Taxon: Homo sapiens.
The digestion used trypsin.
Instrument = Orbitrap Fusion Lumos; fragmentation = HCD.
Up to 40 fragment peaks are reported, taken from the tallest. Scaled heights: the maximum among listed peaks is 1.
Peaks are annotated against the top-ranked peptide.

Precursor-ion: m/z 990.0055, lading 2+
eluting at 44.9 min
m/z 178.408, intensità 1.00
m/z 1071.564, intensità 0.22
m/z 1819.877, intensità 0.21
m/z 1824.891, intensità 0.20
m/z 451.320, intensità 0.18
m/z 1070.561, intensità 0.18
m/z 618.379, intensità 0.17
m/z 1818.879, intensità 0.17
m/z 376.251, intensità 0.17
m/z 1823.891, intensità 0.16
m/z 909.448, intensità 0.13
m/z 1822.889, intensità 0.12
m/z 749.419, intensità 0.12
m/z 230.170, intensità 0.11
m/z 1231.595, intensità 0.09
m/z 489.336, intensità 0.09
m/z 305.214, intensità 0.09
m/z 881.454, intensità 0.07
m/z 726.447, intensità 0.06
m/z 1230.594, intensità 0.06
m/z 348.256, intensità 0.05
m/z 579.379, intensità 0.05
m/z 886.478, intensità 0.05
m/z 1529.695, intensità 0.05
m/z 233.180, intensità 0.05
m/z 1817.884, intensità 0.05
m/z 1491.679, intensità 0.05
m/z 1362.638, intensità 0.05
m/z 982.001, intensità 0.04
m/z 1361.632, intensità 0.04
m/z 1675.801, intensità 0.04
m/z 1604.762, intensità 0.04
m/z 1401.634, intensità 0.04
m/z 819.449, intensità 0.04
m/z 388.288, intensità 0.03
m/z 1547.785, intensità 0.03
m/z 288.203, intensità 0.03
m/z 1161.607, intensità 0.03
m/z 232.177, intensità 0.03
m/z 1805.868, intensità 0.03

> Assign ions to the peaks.
  451.320 y1
  579.379 y2
  726.447 y3
  886.478 y4
  1070.561 y6
  1230.594 y7
  1361.632 y8
  376.251 b1
  489.336 b2
  618.379 b3
  749.419 b4
  909.448 b5
  348.256 a1
  881.454 a5
  305.214 intact tag
  1071.564 y6 isotope
  1231.595 y7 isotope
  1362.638 y8 isotope

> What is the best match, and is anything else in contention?
[TMTpro]-ALEMC[Carbamidomethyl]PSC[Carbamidomethyl]FQK[TMTpro]
Estimated probability: 99%
Close rivals: n/a

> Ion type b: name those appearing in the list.
b1, b2, b3, b4 and b5.

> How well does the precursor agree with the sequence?
The deviation from the calculated m/z of 990.0059 is -0.4 ppm.

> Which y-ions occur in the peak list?
y1, y2, y3, y4, y6, y7 and y8.